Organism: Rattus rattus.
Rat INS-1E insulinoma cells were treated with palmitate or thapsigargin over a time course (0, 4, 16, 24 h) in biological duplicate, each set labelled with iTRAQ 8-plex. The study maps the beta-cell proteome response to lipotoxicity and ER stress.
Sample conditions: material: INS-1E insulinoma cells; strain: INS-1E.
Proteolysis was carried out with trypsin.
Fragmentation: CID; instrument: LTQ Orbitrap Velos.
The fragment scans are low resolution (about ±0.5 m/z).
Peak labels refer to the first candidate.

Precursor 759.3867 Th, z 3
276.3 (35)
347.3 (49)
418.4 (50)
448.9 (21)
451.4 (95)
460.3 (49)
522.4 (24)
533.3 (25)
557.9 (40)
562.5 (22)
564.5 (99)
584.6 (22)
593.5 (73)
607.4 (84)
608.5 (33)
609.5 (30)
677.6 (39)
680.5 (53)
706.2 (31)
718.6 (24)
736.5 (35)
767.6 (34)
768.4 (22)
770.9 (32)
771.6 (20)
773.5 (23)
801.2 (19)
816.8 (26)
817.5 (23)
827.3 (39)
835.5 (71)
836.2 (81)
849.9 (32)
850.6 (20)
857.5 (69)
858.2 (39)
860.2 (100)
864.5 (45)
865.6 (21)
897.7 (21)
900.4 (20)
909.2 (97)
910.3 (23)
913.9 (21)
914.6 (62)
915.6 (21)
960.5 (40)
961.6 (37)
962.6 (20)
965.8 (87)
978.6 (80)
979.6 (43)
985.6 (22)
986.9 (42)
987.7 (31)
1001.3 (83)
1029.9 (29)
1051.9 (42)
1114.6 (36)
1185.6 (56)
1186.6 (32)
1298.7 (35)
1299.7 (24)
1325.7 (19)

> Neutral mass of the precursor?
Mass (neutral) 2275.138 Da, computed as (m/z − 1.00728) × 3.

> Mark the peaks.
{"276.3": "y2 +TR", "347.3": "y3 +A", "460.3": "y4 +L", "607.4": "y5 +F", "736.5": "y6 +E", "864.5": "y7 +Q", "978.6": "y8 +N", "418.4": "b1 +(+304.21)-L", "533.3": "b2 +D", "680.5": "b3 +F", "767.6": "b4 +S", "914.6": "b5 +M(+15.99)", "985.6": "b6 +A", "1114.6": "b7 +E", "1185.6": "b8 +A", "593.5": "b8(2+)", "1298.7": "b9 +L", "770.9": "b11(2+) +NQ", "835.5": "b12(2+) +E", "909.2": "b13(2+) +F", "965.8": "b14(2+) +L", "1001.3": "b15(2+) +A", "1051.9": "b16(2+) +T", "718.6": "y6-18", "584.6": "b8-18(2+)", "608.5": "y5+i", "865.6": "y7+i", "915.6": "b5+i", "979.6": "y8+i", "1186.6": "b8+i", "1299.7": "b9+i"}

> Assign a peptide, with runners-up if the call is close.
(+304.21)-LDFSM(+15.99)AEALNQEFLATR, probability 99%

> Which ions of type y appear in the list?
y2, y3, y4, y5, y6, y7 and y8.